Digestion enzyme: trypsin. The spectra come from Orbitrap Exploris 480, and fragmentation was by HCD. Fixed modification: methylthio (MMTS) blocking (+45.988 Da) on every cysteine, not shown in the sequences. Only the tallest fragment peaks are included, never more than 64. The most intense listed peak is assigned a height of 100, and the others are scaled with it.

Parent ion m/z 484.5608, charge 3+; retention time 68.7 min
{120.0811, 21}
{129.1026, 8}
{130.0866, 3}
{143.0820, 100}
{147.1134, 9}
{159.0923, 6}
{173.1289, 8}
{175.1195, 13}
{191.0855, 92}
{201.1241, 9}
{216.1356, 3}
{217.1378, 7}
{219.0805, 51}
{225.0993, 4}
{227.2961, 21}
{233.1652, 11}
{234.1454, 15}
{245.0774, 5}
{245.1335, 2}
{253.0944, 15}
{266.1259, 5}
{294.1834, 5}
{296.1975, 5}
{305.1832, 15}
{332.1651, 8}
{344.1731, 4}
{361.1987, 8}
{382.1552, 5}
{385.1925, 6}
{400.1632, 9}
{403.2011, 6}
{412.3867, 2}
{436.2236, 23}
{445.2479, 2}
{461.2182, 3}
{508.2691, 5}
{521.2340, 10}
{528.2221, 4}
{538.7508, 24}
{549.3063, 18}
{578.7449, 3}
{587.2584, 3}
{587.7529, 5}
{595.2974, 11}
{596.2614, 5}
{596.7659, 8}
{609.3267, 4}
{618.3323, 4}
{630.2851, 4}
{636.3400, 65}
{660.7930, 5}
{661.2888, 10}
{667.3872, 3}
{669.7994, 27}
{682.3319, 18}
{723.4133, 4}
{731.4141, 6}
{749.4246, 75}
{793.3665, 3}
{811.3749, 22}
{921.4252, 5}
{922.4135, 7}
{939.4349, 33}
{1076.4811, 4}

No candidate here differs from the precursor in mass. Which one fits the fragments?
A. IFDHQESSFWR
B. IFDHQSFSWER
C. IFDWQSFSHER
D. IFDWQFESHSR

A = IFDHQESSFWR. Matched ions (b and y): 10 for A, 7 for B, 5 for C and 5 for D.

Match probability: 99%
Fragment annotation: 120.08: imm. F | 159.09: imm. W | 175.12: y1 | 233.17: a2 | 344.17: y2-NH3 | 361.20: y2 | 400.16: FDH internal | 461.22: y7-H2O²⁺ | 508.27: y3 | 528.22: FDHQ internal | 538.75: y8²⁺ | 587.26: y9-H2O²⁺ | 587.75: y9-NH3²⁺ | 595.30: y4 | 596.26: y9²⁺ | 630.29: b10-H2O²⁺ | 660.79: y10-H2O²⁺ | 661.29: y10-NH3²⁺ | 669.80: y10²⁺ | 682.33: y5 | 793.37: y6-H2O | 811.37: y6 | 921.43: y7-H2O | 922.41: y7-NH3 | 939.43: y7